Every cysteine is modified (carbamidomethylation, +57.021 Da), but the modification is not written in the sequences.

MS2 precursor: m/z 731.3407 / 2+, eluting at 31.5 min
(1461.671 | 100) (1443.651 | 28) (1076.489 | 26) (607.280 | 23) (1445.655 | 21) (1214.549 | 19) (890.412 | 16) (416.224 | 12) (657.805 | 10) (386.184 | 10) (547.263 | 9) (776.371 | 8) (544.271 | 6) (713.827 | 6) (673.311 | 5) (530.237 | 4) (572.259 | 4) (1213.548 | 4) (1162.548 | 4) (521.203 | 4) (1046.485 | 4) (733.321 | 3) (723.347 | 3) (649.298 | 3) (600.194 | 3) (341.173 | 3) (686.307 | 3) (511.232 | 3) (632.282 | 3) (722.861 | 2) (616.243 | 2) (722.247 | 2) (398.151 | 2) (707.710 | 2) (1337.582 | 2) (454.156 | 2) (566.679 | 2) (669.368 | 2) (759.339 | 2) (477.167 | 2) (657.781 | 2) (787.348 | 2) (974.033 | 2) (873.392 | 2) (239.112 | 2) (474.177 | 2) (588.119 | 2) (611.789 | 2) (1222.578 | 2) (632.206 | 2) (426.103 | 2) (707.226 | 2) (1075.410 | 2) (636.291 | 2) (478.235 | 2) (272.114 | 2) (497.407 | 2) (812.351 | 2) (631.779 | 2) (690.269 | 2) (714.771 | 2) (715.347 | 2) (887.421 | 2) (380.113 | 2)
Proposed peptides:
1. FTHWNTQMPGSR	confident
PTMs: none
Formula: C64H92N20O18S
Calculated monoisotopic mass: 1460.6619 Da
Precursor mass error: +3.4 ppm
Measured neutral mass: 1460.667 Da
Residues whose order the peaks leave open: P9-R12
Annotated peaks: y_4 = 416.224; y_5 = 547.263; y_7 = 776.371; y_8 = 890.412; y_9 = 1076.489; y_10 = 1213.548; y_10²⁺ = 607.280; y_11²⁺ = 657.805; b_3 = 386.184; b_4 = 572.259; b_5 = 686.307; b_6 = 787.348; y_5-NH3 = 530.237; y_7-NH3 = 759.339; y_8-NH3 = 873.392; parent = 1461.671

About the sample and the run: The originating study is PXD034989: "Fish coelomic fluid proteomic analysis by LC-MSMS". The digestion used trypsin. Mass spectrometer: timsTOF Pro.